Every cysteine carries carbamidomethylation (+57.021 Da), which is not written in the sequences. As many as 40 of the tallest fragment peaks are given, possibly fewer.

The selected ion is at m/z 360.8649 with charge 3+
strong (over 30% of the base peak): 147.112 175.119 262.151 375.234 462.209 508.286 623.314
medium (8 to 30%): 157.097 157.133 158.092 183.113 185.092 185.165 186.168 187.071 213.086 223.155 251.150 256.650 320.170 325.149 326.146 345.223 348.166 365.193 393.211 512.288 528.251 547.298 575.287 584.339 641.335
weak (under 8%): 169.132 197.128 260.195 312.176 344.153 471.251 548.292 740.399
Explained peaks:
| m/z | ion |
|---|---|
| 175.119 | y1 |
| 312.176 | y2 |
| 528.251 | y4 |
| 641.335 | y5 |
| 740.399 | y6 |
| 157.097 | b2 |
| 158.092 | y1-NH3 |
Ranking:
- GVSPVISEHR (almost certain)
Molecular formula: C46H77N15O15
Calculated mass: 1079.5724 Da
Precursor error: +0.5 ppm
Bond coverage: 6 of 9
Precursor neutral mass: 1079.573 Da
Order not shown by the fragments: G1-V2, S3-P4, S7-E8

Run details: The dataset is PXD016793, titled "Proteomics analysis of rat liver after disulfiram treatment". organism=Rattus norvegicus. Sample conditions: strain: Sprague-Dawley; material: liver; treatment: none (standard diet alone); dose: 0 mg/kg body weight; medium: standard diet; time: 12 weeks. Protein cleavage by trypsin. Recorded with HCD fragmentation (instrument: Q Exactive).